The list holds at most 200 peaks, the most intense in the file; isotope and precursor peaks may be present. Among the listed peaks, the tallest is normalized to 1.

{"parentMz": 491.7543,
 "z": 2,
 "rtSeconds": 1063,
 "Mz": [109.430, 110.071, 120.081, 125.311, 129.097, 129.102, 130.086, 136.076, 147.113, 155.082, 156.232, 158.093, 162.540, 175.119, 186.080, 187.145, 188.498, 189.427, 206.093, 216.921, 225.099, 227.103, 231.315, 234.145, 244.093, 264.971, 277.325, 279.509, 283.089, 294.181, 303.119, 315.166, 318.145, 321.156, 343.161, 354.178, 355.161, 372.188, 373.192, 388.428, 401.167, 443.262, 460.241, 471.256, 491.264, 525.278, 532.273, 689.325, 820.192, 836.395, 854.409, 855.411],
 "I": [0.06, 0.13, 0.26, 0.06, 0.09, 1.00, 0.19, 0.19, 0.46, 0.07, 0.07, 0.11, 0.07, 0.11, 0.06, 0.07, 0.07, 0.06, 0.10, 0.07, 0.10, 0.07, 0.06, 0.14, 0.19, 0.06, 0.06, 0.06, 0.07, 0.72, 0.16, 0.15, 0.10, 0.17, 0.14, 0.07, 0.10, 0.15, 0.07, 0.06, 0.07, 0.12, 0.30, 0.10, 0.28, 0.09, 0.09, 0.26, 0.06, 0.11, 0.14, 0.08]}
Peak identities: y1 +K at 147.113, y2 +F at 294.181, y7 at 854.409, b4 at 372.188, b5 +V at 471.256, b6 +W(+31.99) at 689.325, b7 +F at 836.395, y1-H2O at 129.102, y1-NH3 at 130.086, b4-H2O at 354.178, b4-NH3 at 355.161, a5 at 443.262, internal-GAD at 244.093, internal-GADV at 343.161, F immonium at 120.081, b4 isotope at 373.192, y7 isotope at 855.411
Likeliest peptide: KGADVW(+31.99)FK, probability 90%
Modifications: dioxidation on W6 | Mass error: +2.1 ppm | Intensity explained: 54% | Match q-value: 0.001 | Species: Homo sapiens | Measured neutral mass: 981.494 Da

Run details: Species: Homo sapiens. Conditions of this sample: material: buccal epithelial cells; clinical group: healthy control. The protease here was trypsin. Acquisition: HCD on Q Exactive HF-X.